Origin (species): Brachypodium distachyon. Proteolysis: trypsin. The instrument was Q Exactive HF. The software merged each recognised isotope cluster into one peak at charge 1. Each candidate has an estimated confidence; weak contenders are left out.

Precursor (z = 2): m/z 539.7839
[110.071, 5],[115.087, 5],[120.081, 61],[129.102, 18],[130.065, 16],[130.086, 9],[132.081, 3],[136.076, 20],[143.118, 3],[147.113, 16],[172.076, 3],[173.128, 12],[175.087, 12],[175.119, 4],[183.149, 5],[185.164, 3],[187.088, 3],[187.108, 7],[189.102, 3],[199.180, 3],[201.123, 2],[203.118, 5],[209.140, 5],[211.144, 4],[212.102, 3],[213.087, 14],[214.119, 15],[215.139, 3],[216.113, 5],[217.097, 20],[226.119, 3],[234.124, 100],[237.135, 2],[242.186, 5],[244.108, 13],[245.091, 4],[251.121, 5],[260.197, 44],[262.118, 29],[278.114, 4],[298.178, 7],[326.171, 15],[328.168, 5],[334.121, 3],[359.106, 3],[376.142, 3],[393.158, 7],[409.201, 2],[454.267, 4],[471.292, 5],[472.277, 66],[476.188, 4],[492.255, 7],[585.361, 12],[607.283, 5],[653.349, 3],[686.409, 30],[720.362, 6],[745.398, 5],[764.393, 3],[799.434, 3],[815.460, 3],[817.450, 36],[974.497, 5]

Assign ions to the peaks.
imm(F) at 120.081; y1-H2O at 129.102; y1-NH3 at 130.086; y1 at 147.113; LP-CO internal at 183.149; LP internal at 211.144; PN[Deamidated] internal at 213.087; TL internal at 215.139; a2 at 234.124; y2-H2O at 242.186; b2-H2O at 244.108; b2-NH3 at 245.091; y2 at 260.197; b2 at 262.118; LPN[Deamidated] internal at 326.171; b3 at 393.158; y4-H2O at 454.267; y4 at 472.277; y5 at 585.361; y6 at 686.409; y7-H2O at 799.434; y7 at 817.450

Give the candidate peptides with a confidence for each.
NFMTLPN[Deamidated]IK [high, 99%]

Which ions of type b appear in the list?
b2 and b3.

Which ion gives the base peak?
The annotation at m/z 234.124 is a2, which stands for the first 2 residues (NF), charge 1+, minus CO.

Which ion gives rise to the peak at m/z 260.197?
At m/z 260.197: y2, corresponding to the last 2 residues (IK), charge 1+.

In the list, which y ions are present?
y1, y2, y4, y5, y6 and y7.